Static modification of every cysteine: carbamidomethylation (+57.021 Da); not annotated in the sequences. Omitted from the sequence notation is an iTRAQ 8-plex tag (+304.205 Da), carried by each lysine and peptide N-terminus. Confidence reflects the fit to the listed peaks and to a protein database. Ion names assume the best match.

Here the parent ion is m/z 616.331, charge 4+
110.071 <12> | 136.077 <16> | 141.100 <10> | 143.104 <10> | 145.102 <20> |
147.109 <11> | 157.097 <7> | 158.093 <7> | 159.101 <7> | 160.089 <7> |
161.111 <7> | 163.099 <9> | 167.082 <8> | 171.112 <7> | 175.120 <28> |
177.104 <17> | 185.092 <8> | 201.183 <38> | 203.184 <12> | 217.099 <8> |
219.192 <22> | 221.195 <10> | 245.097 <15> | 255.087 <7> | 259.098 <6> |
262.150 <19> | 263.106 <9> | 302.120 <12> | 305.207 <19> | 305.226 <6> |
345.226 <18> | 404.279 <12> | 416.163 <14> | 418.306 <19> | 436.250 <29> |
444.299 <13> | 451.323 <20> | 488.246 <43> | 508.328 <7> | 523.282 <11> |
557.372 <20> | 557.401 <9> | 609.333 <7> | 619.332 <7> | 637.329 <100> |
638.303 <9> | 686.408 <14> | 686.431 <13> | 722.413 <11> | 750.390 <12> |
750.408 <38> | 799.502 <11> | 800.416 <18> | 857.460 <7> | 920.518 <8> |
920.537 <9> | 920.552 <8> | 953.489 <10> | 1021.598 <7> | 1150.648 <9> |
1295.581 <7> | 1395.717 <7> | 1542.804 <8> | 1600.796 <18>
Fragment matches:
m/z 637.329: b3
m/z 488.246: y4
m/z 750.408: b4
m/z 436.250: b1
m/z 175.120: y1
m/z 262.150: y2
m/z 800.416: y11 2+
m/z 523.282: b2
m/z 1150.648: y7
m/z 920.518: b6
m/z 1542.804: y10
m/z 920.552: y5
m/z 609.333: y13 3+
m/z 158.093: y1-NH3
m/z 1021.598: y6
m/z 1395.717: y9
Candidates:
  MSNLIGFNMETKPESR, high, 99%
Modified residues: only the fixed ones
Molecular formula: C92[13C]14H176N28[15N]2O32S2
Theoretical neutral mass: 2461.2919 Da
Explained intensity: 37%
Backbone bonds with an ion: 13 of 15
Protein match: Eukaryotic translation initiation factor 3 subunit A (Ahy_B06g081995, A0A444YMJ1)
Organism: Arachis hypogaea
Observed mass: 2461.295 Da
Order not shown by the fragments: N8-M9, P13-E14

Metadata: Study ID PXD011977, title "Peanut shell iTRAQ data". Source organism: Arachis hypogaea. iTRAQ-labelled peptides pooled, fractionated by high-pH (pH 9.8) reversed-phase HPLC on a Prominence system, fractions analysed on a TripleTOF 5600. The sample: run type: fraction series; material: shell; extract: high-pH reversed-phase peptide fraction; itraq channels: mixed treatment conditions. Peptides were produced with trypsin as the protease. Spectrometer: TripleTOF 5600.